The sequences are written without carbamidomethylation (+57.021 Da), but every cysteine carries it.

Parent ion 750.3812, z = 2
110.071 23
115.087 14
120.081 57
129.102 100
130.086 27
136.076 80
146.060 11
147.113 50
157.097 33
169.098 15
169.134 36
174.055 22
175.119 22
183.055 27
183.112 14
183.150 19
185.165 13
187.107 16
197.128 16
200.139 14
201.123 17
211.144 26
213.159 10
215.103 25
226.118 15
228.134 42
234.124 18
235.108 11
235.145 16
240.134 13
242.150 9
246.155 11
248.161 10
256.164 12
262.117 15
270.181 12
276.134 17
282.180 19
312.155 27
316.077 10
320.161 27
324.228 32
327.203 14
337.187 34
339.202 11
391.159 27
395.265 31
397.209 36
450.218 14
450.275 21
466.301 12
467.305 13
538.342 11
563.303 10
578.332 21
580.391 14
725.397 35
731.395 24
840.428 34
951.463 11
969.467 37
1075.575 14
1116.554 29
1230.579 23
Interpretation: GVINFEDFGALW[Trp->Kynurenin]K
Estimated confidence: 90%
Modified residues: oxidation to kynurenine on W12
Molecular formula: C71H102N16O20
Precursor mass error: +1.5 ppm
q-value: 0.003
Measured neutral mass: 1498.748 Da
Residues the ladder does not order: G1-V2, N4-F5, G9-A10
Annotation: y1 147.113; y2 337.187; y3 450.275; y5 578.332; y6 725.397; y7 840.428; y8 969.467; y10 1230.579; b2 157.097; b3 270.181; y1-NH3 130.086; y2-NH3 320.161; y8-H2O 951.463; a2 129.102; internal GAL 242.150; internal FGA 276.134; internal VIN 327.203; internal NFE 391.159; imm F 120.081

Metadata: Species listed for the study: Spodoptera frugiperda and Trichoplusia ni. Sample details: strain: Sf21; material: cells; extract: tryptic peptides, high pH reversed-phase prefractionated; method: MaxQuant Andromeda peak list, HCD FTMS. Digestion protease: trypsin. Fragments with a clear isotope pattern were recalculated as singly charged ions.